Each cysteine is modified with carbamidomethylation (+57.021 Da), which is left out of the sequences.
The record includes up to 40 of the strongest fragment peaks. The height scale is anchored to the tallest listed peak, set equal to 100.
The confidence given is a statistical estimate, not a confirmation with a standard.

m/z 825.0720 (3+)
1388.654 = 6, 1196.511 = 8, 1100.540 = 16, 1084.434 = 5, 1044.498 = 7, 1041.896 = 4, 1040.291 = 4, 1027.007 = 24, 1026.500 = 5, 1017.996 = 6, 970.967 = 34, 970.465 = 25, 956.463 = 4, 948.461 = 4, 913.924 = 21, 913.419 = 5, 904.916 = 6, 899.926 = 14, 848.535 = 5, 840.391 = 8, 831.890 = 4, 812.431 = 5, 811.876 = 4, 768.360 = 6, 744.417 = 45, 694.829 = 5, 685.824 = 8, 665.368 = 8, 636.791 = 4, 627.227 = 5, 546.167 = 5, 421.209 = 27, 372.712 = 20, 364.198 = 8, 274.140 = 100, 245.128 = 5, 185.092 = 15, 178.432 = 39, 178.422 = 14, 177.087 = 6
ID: KGH[Oxidation]IYQGSEADSVFSGFLIFPSA (prob. 0.25)
Measured neutral mass: 2472.194 Da
Ion assignments: 274.140 = y3 | 970.967 = b18^2+ iso1 | 421.209 = y4 | 970.465 = b18^2+ | 1027.007 = b19^2+ | 913.924 = b17^2+ | 1100.540 = b20^2+ | 185.092 = PS internal | 685.824 = b13-H2O^2+ | 840.391 = b16^2+ | 768.360 = b14^2+ | 904.916 = b17-H2O^2+ | 1017.996 = b19-H2O^2+ | 1388.654 = b13 | 177.087 = y2 | 694.829 = b13^2+ | 245.128 = FP internal | 811.876 = b15^2+

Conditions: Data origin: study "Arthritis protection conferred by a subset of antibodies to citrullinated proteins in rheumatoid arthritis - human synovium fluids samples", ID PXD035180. This one is from Homo sapiens. Experimental condition: material: synovial fluid, immunoprecipitated; clinical group: rheumatoid arthritis. Digestion was done with trypsin. Fragment spectra were generated by HCD and measured on Orbitrap Fusion Lumos.